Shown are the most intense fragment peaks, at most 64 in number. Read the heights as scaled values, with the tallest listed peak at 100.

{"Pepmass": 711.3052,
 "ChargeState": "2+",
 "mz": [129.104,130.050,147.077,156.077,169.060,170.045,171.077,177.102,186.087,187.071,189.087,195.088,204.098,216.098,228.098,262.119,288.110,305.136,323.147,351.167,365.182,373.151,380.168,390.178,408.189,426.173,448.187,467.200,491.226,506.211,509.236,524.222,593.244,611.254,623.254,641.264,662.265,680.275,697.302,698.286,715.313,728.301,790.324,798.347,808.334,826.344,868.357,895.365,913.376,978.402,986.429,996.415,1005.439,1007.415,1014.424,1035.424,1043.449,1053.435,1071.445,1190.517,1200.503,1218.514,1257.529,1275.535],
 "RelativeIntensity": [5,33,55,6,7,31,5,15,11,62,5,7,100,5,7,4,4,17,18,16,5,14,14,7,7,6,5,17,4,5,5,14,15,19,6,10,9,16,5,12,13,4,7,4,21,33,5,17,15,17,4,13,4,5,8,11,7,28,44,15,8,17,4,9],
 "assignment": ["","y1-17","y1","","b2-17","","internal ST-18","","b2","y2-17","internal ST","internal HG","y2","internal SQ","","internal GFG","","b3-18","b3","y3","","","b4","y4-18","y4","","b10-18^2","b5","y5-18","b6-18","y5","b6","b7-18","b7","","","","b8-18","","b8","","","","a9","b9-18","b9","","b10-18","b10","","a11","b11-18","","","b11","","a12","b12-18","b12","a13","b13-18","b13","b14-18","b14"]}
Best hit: GQHGSGSSQSTGFGQ [99%]
Theoretical neutral mass: 1420.5967 Da
Explained intensity: 79%
Backbone bonds with an ion: 13 of 14
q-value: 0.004
Observed mass: 1420.596 Da
Specificity: one end was not made by the enzyme
Residues the ladder does not order: G1-Q2

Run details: Taxonomy: Caenorhabditis elegans. The sample: strain: syp-4::ha(ie29); gfp::cosa-1(meIs8); genotype: HA-tagged SYP-4, GFP-tagged COSA-1; material: meiotic nuclei from germline; time: young adult (48 hours after L1); medium: peptone-enriched nematode growth medium with E. coli OP50; treatment: bait: anti-HA antibody (SYP-4::HA); extract: anti-HA immunoprecipitation, in-gel digestion. Proteolysis: chymotrypsin.